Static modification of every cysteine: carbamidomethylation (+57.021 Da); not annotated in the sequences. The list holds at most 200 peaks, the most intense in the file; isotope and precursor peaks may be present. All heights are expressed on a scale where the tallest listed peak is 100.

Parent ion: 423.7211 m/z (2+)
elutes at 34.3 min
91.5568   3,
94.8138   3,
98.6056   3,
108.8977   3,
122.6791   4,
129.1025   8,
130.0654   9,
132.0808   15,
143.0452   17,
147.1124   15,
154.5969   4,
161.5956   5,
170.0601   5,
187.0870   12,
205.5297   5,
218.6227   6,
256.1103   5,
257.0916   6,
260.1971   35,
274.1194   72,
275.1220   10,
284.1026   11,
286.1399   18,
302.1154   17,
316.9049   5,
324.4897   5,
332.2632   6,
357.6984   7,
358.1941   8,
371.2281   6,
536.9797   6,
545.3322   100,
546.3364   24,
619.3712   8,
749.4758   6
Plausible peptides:
* DWGLDIK	fair
Observed mass: 845.428 Da
Fragment matches: 545.3322 -> y5; 274.1194 -> a2; 260.1971 -> y2; 546.3364 -> y5 M+1; 286.1399 -> int GLD; 302.1154 -> b2; 147.1124 -> y1; 284.1026 -> b2-H2O; 275.1220 -> a2 M+1; 129.1025 -> y1-H2O; 358.1941 -> y3-NH3; 357.6984 -> y6-NH3²⁺

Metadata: The sample originates from Ferrimicrobium acidiphilum DSM 19497. The proteins were cleaved with trypsin. Instrument: Orbitrap Fusion, HCD.